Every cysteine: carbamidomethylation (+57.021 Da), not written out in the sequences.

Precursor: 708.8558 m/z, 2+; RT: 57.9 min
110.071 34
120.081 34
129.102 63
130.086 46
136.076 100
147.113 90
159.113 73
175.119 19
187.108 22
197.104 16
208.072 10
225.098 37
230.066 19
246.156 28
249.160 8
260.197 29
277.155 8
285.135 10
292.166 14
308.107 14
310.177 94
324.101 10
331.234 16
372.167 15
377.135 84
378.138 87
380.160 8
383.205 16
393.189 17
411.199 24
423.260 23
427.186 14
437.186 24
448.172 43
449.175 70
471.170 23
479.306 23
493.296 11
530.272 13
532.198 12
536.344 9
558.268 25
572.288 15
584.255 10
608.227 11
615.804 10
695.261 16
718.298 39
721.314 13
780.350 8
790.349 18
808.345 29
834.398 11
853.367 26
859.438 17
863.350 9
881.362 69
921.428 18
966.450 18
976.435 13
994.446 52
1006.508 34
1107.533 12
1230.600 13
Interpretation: SVSHFCYLLYK [0.99]
Chemical formula: C67H97N15O17S
Theoretical neutral mass: 1415.6908 Da
Precursor error: +4.4 ppm
Share of listed intensity explained: 68%
Precursor neutral mass: 1415.697 Da
Marked peaks:
ion	m/z
imm(H)	110.071
imm(F)	120.081
y1-H2O	129.102
y1-NH3	130.086
imm(Y)	136.076
y1	147.113
a2	159.113
b2	187.108
internal SH-CO	197.104
internal SH	225.098
internal YL-CO	249.160
internal YL	277.155
internal HF	285.135
y2-H2O	292.166
internal FC	308.107
y2	310.177
internal CY	324.101
internal SHF	372.167
a4	383.205
b4-H2O	393.189
b4	411.199
y3	423.260
internal CYL	437.186
internal FCY	471.170
a5	530.272
internal SHFC	532.198
y4	536.344
b5	558.268
y8(2+)	572.288
internal FCYL	584.255
internal HFCY	608.227
y9(2+)	615.804
b6	718.298
a7	853.367
y6	859.438
b7-H2O	863.350
b7	881.362
a8	966.450
b8-H2O	976.435
b8	994.446
y7	1006.508
b9	1107.533
y9	1230.600

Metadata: Source organism: Homo sapiens. Dissociation method: HCD.